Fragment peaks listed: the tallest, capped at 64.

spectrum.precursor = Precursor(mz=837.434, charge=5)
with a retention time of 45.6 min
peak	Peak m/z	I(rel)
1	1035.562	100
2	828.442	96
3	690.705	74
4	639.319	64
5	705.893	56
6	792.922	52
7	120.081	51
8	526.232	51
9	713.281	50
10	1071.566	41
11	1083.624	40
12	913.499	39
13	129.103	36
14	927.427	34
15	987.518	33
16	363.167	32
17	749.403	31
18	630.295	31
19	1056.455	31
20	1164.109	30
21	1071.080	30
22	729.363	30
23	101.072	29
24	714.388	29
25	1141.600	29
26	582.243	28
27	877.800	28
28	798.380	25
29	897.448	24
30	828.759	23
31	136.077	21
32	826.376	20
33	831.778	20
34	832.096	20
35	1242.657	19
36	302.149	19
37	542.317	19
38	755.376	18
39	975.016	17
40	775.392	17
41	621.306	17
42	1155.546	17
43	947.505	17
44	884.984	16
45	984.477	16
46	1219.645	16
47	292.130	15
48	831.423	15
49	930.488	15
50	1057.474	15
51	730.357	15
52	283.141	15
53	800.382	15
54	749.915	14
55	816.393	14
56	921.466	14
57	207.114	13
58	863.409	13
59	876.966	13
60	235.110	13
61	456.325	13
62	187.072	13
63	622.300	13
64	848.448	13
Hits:
1) SFQYTPGQFAE[Methyl]VAVFGVGE[Methyl]APFGIASSPTEPGHLKFSVAK - 30%
Precursor neutral mass: 4182.134 Da
What each peak is:
101.07  Imm-Q
120.08  Imm-F
129.10  y1-H2O
136.08  Imm-Y
207.11  a2
235.11  b2
283.14  int. PGQ
292.13  int. QY
302.15  int. PFG
363.17  b3
526.23  b4
542.32  y10++
690.71  y20+++
705.89  y13++
714.39  y21+++
749.40  y14++
792.92  y15++
828.44  y16++
884.98  y17++
913.50  y18++
1035.56  y20++
1071.08  y21++
1083.62  y10

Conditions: The specimen is from Desulfofundulus sp. TPOSR. Sample conditions: strain: TPOSR (DSM 110707); genome: GCF_011393055.1; material: cells; treatment: lactate (20 mM) as electron donor; time: mid-exponential phase. Digestion enzyme: trypsin. Instrument: Orbitrap Exploris 480; fragmentation: HCD.